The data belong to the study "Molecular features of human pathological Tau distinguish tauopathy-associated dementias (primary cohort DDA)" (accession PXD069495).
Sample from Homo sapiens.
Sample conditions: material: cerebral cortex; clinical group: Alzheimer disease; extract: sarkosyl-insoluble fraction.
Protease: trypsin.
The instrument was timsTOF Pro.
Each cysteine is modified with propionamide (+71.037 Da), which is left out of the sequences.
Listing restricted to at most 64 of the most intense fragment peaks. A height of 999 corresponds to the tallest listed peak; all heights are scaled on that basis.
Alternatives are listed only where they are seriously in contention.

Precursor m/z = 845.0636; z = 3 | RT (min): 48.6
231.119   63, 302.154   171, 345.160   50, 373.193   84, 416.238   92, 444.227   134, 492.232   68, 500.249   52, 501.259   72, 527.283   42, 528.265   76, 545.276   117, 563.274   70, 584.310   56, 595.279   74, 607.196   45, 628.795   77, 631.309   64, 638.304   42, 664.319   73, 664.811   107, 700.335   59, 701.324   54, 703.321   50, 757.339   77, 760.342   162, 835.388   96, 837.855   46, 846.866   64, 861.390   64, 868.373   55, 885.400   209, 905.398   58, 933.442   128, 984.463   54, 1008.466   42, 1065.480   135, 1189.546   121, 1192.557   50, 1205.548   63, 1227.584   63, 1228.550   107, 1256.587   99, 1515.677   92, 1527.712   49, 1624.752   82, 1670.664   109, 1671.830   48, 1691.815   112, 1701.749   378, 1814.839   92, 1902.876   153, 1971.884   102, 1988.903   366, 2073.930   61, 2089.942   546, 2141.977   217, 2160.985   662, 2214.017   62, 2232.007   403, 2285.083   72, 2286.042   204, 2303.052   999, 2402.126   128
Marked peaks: 231.12 = b2, 302.15 = b3, 373.19 = b4, 444.23 = b5, 492.23 = y4, 545.28 = b6, 563.27 = y5, 628.80 = y12 2+, 664.32 = y13 2+, 700.34 = y6, 701.32 = b8-H2O, 757.34 = y7, 868.37 = y8-NH3, 885.40 = y8, 984.46 = y9, 1192.56 = y24-H2O 2+, 1256.59 = y12, 1527.71 = y15, 1701.75 = y16, 1814.84 = y17, 1971.88 = y19-NH3, 1988.90 = y19, 2089.94 = y20, 2160.99 = y21, 2214.02 = y22-H2O, 2232.01 = y22, 2285.08 = y23-H2O, 2286.04 = y23-NH3, 2303.05 = y23, 2402.13 = y24
Proposed peptide: MVAAATSSLCEAANASVQGHASEEK
ID confidence: secure, 99%
Theoretical neutral mass: 2532.1585 Da
Bonds covered: 17 of 24
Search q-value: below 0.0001
Protein: Talin-2 (TLN2, Q9Y4G6)
Neutral mass: 2532.169 Da
Residues the ladder does not order: E11-A12, N14-S16, S22-K25